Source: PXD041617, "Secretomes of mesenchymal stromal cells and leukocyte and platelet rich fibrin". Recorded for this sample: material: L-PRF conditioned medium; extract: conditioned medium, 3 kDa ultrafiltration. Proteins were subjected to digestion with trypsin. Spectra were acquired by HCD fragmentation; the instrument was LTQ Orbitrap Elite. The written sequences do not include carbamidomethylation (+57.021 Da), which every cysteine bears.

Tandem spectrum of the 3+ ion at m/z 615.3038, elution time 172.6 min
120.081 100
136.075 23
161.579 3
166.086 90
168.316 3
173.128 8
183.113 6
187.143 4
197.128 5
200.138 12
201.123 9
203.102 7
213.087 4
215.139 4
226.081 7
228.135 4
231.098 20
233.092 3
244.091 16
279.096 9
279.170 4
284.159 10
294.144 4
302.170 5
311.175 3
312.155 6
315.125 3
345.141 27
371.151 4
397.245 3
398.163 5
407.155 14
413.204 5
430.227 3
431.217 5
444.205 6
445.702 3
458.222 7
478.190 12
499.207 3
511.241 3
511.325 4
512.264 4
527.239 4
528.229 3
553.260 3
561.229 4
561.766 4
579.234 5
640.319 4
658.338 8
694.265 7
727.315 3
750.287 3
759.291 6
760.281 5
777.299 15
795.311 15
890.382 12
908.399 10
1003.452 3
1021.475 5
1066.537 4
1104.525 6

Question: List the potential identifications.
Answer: {"YDQATDTILTVTENIF": "99%"}

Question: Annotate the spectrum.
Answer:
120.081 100 F immonium
136.075 23 Y immonium
161.579 3 unknown
166.086 90 y(1)
168.316 3 unknown
173.128 8 int. TV-CO
183.113 6 int. TV-H2O
187.143 4 int. TI-CO
197.128 5 int. TI-H2O
200.138 12 int. NI-CO
201.123 9 int. TV
203.102 7 int. TE-CO
213.087 4 int. TE-H2O
215.139 4 int. TI
226.081 7 unknown
228.135 4 int. NI
231.098 20 int. TE
233.092 3 unknown
244.091 16 int. DQ
279.096 9 b(2)
279.170 4 y(2)
284.159 10 int. TVT-H2O
294.144 4 unknown
302.170 5 int. TVT
311.175 3 unknown
312.155 6 unknown
315.125 3 unknown
345.141 27 int. TEN
371.151 4 unknown
397.245 3 unknown
398.163 5 unknown
407.155 14 b(3)
413.204 5 unknown
430.227 3 unknown
431.217 5 unknown
444.205 6 int. VTEN
445.702 3 unknown
458.222 7 int. TENI
478.190 12 b(4)
499.207 3 unknown
511.241 3 unknown
511.325 4 unknown
512.264 4 unknown
527.239 4 unknown
528.229 3 unknown
553.260 3 unknown
561.229 4 b(5)-H2O
561.766 4 unknown
579.234 5 b(5)
640.319 4 unknown
658.338 8 unknown
694.265 7 b(6)
727.315 3 unknown
750.287 3 unknown
759.291 6 unknown
760.281 5 unknown
777.299 15 b(7)-H2O
795.311 15 b(7)
890.382 12 b(8)-H2O
908.399 10 b(8)
1003.452 3 b(9)-H2O
1021.475 5 b(9)
1066.537 4 unknown
1104.525 6 b(10)-H2O

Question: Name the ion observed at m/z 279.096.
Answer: m/z 279.096 is b(2): the first 2 residues (YD), charge 1+.

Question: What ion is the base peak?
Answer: That peak, m/z 120.081, is F immonium: the immonium ion of phenylalanine.

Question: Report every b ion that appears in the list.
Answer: b2, b3, b4, b5, b6, b7, b8 and b9.

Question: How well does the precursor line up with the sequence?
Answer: Theoretical m/z = 615.3035, thus error = +0.5 ppm.